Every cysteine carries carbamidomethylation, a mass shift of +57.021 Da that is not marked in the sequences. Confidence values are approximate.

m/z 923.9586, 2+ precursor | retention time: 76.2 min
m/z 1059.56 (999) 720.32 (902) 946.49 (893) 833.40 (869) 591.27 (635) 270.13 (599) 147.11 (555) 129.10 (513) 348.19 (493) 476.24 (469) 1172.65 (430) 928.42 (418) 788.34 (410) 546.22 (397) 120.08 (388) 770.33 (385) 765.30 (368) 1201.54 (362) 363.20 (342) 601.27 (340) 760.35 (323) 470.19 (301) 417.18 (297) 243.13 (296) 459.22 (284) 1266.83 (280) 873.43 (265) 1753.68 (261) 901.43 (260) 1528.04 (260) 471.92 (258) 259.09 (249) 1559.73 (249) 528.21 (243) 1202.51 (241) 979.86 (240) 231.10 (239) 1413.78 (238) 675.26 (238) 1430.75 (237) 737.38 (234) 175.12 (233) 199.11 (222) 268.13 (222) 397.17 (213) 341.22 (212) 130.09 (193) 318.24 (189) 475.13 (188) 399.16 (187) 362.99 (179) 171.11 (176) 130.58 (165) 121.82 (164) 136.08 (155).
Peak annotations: y1 +K = 147.11; y3 +NS = 348.19; y4 +Q = 476.24; y5 +D = 591.27; y6 +E = 720.32; y7 +L = 833.40; y8 +L = 946.49; y9 +L = 1059.56; y10 +I = 1172.65; y12 +EE = 1430.75; b3 +(fo)-KME = 417.18; b4 +E = 546.22; b5 +E = 675.26; b6 +I = 788.34; b7 +L = 901.43; y1-NH3 = 130.09; y4-NH3 = 459.22; b2-H2O = 270.13; b3-H2O = 399.16; b4-H2O = 528.21; b6-H2O = 770.33; a1 = 129.10; a6 = 760.35; int EE-CO = 231.10; int EI = 243.13; int EE = 259.09
Sequence: (fo)-KMEEEILLLEDQNSK
Confidence: 90%
Could also be: none found
Modifications: formylation on the N-terminus; Theoretical neutral mass: 1845.9030 Da; Precursor error: -0.2 ppm; Bond coverage: 11 of 14; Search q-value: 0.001; Protein match: Myosin-10 (MYH10, P35580); Protein positions: 982-996; Order not fixed by the main ion series: K1-E3, N13-S14

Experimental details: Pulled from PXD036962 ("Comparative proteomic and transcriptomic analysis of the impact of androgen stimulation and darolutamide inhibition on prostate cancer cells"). The material is from Homo sapiens. Conditions of this sample: strain: VCaP; material: prostate cancer cell line. Proteolytic enzyme: trypsin. Instrument used: Q Exactive Plus. Fragmentation used: HCD.